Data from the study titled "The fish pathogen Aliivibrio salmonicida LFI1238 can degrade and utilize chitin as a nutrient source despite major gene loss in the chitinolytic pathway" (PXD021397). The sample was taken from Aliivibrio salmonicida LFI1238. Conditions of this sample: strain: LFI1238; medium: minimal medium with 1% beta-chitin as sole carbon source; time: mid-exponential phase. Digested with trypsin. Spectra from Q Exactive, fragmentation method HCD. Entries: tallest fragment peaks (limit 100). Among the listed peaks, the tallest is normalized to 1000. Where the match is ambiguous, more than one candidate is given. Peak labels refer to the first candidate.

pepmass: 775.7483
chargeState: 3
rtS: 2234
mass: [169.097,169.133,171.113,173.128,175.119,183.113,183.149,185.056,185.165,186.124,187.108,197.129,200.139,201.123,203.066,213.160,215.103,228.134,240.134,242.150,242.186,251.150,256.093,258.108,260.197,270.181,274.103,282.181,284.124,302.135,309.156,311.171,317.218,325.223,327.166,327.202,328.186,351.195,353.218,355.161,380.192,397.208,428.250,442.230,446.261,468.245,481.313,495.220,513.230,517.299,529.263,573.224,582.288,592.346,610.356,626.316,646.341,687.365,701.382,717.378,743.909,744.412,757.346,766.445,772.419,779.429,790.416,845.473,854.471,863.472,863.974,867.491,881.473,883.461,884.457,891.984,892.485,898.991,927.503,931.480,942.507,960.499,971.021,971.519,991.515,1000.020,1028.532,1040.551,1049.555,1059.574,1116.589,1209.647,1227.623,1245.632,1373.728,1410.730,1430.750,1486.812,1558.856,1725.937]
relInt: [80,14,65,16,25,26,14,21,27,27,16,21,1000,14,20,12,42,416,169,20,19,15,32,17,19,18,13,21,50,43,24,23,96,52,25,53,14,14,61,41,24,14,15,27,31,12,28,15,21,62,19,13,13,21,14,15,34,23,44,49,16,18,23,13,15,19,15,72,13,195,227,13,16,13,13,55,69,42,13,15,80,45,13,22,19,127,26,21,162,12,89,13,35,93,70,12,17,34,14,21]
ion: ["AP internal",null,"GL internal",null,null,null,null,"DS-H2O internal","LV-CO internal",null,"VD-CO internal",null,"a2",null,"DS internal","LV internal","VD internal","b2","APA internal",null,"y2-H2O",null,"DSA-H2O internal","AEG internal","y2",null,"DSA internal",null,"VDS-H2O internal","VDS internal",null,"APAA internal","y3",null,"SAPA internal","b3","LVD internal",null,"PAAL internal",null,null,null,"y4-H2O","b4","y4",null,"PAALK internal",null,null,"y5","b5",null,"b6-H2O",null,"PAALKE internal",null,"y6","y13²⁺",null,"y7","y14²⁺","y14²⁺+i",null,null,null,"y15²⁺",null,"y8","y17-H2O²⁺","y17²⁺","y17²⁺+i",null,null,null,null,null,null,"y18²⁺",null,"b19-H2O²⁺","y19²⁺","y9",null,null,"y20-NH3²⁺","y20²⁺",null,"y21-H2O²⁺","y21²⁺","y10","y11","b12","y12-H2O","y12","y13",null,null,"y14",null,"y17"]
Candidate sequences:
1) [Carbamidomethyl]-GLVDSAPAALKEGVDKAEAEGLK	0.70
Neutral mass: 2324.223 Da